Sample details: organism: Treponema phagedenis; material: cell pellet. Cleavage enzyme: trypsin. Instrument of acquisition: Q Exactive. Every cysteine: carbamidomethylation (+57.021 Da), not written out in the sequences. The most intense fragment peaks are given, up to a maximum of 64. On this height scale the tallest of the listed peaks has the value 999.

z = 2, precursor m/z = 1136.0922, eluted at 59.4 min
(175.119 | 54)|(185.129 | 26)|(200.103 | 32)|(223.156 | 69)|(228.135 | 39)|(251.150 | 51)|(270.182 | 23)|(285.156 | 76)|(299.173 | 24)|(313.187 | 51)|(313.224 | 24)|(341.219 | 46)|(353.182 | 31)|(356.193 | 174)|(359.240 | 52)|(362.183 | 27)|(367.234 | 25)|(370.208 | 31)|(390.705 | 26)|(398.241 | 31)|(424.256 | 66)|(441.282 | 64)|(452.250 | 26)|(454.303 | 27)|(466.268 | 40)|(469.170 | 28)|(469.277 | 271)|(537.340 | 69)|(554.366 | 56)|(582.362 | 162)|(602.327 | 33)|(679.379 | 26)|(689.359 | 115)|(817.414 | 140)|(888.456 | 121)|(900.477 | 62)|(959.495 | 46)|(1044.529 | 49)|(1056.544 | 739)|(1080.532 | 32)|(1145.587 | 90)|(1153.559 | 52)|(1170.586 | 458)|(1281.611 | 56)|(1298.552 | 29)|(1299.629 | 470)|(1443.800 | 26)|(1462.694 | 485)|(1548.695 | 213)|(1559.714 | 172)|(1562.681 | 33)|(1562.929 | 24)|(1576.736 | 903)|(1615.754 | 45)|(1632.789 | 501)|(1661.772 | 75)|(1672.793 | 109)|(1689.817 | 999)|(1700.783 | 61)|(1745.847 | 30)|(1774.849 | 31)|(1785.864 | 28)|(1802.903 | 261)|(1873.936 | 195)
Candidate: IGVQAIINYENPAAQSNEALR
How sure: confident
Modified residues: none
Formula: C98H159N29O33
Calculated monoisotopic mass: 2270.1655 Da
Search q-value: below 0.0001
Measured neutral mass: 2270.170 Da
Stretches of unproven order: I1-V3, N17-E18, A19-L20
Annotated peaks:
175.119: y1
359.240: y3
602.327: y5
689.359: y6
817.414: y7
888.456: y8
959.495: y9
1056.544: y10
1170.586: y11
1299.629: y12
1462.694: y13
1576.736: y14
1689.817: y15
1802.903: y16
1873.936: y17
270.182: b3
398.241: b4
469.277: b5
582.362: b6
1153.559: y11-NH3
1281.611: y12-H2O
1559.714: y14-NH3
1672.793: y15-NH3
1785.864: y16-NH3
452.250: b5-NH3
441.282: a5
554.366: a6
185.129: int(AI)
200.103: int(QA)
228.135: int(VQ)
285.156: int(GVQ)
299.173: int(VQA)
313.187: int(QAI)
341.219: int(IIN)
356.193: int(GVQA)